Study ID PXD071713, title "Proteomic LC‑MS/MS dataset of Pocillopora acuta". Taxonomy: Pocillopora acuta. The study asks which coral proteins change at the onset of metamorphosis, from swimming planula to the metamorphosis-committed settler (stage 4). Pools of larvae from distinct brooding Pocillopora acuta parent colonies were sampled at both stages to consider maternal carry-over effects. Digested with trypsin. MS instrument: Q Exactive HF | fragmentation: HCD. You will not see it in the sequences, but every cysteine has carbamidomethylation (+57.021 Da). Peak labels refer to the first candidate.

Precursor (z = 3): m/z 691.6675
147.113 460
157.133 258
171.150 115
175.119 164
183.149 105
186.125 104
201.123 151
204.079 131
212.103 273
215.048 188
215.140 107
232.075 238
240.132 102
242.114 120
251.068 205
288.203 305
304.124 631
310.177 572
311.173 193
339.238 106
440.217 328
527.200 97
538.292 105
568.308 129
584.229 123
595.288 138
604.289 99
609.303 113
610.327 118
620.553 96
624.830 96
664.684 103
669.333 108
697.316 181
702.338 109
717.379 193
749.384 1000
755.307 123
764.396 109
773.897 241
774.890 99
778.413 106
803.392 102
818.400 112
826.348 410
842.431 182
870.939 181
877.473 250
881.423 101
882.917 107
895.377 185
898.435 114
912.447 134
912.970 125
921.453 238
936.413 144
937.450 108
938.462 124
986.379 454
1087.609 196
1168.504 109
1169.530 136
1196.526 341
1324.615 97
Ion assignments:
y1 +K: 147.113
y2 +Y: 310.177
y4 +VE: 538.292
y6 +PN: 749.384
y7 +K: 877.473
y9 +PL: 1087.609
y13²⁺: 773.897
y14²⁺ +H: 842.431
y15²⁺ +G: 870.939
y16²⁺ +T: 921.453
b2 +AC: 232.075
b5 +TGH: 527.200
b6 +G: 584.229
b7 +L: 697.316
b8 +E: 826.348
b9 +C: 986.379
b11 +PL: 1196.526
b12 +K: 1324.615
y16-H2O²⁺: 912.447
b13-H2O²⁺: 702.338
a2: 204.079
internal PN: 212.103
internal PNV: 311.173
internal PLK: 339.238
internal PNVE: 440.217
Interpretation: ACTGHGLECPLKPNVEYK [high]
Mods: only the fixed ones
Calculated mass: 2071.9819 Da
Mass error: -0.6 ppm
Intensity explained: 54%
Residues whose order the peaks leave open: A1-C2, P10-L11, P13-N14, V15-E16